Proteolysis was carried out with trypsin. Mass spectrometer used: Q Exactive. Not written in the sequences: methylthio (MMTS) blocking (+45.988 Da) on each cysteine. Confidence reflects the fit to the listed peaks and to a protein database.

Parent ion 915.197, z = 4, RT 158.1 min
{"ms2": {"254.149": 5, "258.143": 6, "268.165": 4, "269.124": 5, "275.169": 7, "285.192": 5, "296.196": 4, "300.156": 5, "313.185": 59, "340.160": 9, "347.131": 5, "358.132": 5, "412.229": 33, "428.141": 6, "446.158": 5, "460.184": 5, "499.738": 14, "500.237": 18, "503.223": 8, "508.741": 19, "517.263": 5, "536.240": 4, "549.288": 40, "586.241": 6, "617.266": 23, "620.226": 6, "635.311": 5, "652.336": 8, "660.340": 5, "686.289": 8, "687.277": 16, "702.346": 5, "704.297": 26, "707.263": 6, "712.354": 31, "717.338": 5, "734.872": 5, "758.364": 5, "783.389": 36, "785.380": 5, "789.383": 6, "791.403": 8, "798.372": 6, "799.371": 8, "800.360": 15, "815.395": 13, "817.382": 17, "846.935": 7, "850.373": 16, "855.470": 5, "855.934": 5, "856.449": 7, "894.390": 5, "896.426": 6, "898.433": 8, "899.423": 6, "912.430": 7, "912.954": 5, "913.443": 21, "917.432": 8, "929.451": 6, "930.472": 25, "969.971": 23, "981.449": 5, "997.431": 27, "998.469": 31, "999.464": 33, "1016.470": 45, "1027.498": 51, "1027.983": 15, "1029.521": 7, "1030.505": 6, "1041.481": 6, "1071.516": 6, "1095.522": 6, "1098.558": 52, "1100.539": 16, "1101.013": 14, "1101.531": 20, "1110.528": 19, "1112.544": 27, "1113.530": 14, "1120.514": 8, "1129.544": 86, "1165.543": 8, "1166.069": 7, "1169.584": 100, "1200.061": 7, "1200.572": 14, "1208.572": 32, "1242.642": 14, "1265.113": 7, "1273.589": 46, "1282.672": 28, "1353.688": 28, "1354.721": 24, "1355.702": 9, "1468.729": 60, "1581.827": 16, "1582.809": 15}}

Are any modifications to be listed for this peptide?
None.

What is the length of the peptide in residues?
Its length is 34 residues.

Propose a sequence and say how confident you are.
VNVPNGAYNSLISAGFDNDQIDAIAAIMAYHHQK
Posterior probability: 0.99

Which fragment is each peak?
y2-17 (258.143), int PNG (269.124), y2 (275.169), a3 (285.192), int IDA (300.156), b3 (313.185), int PNGA (340.160), int NDQ (358.132), y3 (412.229), int PNGAY (503.223), y4 (549.288), int PNGAYN (617.266), b7-17 (635.311), b7 (652.336), y5 (712.354), y13^2+ (734.872), y6 (783.389), y14^2+ (791.403), b8-17 (798.372), b8 (815.395), y15-17^2+ (846.935), b9-17 (912.430), y16^2+ (912.954), b9 (929.451), y17^2+ (969.971), b10-18 (998.469), b10-17 (999.464), b10 (1016.470), y8 (1027.498), y9 (1098.558), y19^2+ (1101.013), b11-17 (1112.544), y20-18^2+ (1120.514), b11 (1129.544), y10 (1169.584), y22-17^2+ (1200.061), y22-17^2+ iso1 (1200.572), y22^2+ (1208.572), b12 (1242.642), y23^2+ (1265.113), y11 (1282.672), y12 (1353.688), y13 (1468.729), y14 (1581.827)

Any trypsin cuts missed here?
Count: 0.

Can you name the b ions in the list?
b3, b7, b8, b9, b10, b11 and b12.

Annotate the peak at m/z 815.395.
m/z 815.395 corresponds to b8, i.e. the first 8 residues (VNVPNGAY), charge 1+.